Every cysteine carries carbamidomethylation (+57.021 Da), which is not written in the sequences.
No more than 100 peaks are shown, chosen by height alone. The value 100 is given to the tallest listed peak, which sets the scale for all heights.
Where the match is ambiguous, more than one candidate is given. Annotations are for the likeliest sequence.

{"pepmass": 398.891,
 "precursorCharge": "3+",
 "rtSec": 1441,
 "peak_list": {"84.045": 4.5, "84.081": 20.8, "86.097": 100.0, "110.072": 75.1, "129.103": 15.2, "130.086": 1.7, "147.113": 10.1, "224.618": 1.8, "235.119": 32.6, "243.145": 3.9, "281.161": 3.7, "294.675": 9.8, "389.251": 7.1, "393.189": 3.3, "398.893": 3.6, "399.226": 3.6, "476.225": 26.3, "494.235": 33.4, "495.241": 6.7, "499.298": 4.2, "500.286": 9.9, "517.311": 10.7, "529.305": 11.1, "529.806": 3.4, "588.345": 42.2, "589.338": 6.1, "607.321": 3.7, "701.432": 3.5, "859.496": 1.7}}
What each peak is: 84.045 imm. Q-NH3, 84.081 imm. K-NH3, 86.097 imm. L/I, 110.072 imm. H, 129.103 y1-H2O+, 130.086 y1-NH3+, 147.113 y1+, 235.119 b2+, 243.145 internal NK, 294.675 y5++, 389.251 y3+, 393.189 b4+, 398.893 precursor+++, 399.226 precursor+++ isotope, 476.225 b5-H2O+, 494.235 b5+, 495.241 b5+ isotope, 499.298 y4-H2O+, 500.286 y4-NH3+, 517.311 y4+, 529.305 y10++, 529.806 y10++ isotope, 588.345 y5+, 607.321 b6+, 701.432 y6+, 859.496 y8+
Candidate peptides:
1. HPTGTIAQNKK: firm, 99%
Modified residues: none
Calculated monoisotopic mass: 1193.6517 Da
Explained intensity: 97%
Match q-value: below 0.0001
Organism: Pseudomonas putida

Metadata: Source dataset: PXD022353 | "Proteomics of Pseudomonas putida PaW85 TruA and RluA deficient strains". The sample was taken from Pseudomonas putida KT2440. Experimental condition: strain: PaW85 (KT2440 isogenic); material: whole cells; genotype: rluA deletion; medium: M9 glucose + casamino acids; time: mid-log phase. Digest: trypsin. For these measurements the instrument was LTQ Orbitrap XL.